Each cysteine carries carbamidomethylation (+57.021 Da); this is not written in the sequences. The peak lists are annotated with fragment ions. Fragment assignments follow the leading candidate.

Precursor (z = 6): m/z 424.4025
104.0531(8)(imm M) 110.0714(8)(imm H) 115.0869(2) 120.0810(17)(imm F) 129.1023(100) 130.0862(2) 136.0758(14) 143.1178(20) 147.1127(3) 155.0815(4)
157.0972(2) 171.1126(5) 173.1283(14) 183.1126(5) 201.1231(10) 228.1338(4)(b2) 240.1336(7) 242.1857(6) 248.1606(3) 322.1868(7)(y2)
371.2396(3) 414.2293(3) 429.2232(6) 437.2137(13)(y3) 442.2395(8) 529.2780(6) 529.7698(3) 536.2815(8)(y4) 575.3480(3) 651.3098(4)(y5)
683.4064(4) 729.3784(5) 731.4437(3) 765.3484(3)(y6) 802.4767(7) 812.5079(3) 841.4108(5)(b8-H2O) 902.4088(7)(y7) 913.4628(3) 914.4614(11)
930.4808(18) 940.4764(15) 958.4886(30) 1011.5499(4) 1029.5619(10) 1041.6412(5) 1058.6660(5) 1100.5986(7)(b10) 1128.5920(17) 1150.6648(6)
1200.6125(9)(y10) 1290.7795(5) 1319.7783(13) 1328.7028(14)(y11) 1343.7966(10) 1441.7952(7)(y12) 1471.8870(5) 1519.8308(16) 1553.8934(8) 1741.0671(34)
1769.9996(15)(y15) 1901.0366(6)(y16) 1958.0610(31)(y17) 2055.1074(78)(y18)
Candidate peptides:
1. LNMKPGMSLKIKGKIHNDVDRF	99%
Calculated mass: 2540.3720 Da
Error: -0.2 ppm
Backbone bonds with an ion: 14 of 21
Protein's organism: Mus musculus
Stretches of unproven order: L1-N2, M3-K4, S8-K10, G13-I15, R21-F22

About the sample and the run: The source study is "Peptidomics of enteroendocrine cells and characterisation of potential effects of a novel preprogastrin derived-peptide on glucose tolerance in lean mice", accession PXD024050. The sample was sourced from Mus musculus. A protease was not used on the sample before the peptides were measured. Analysis was carried out on Q Exactive.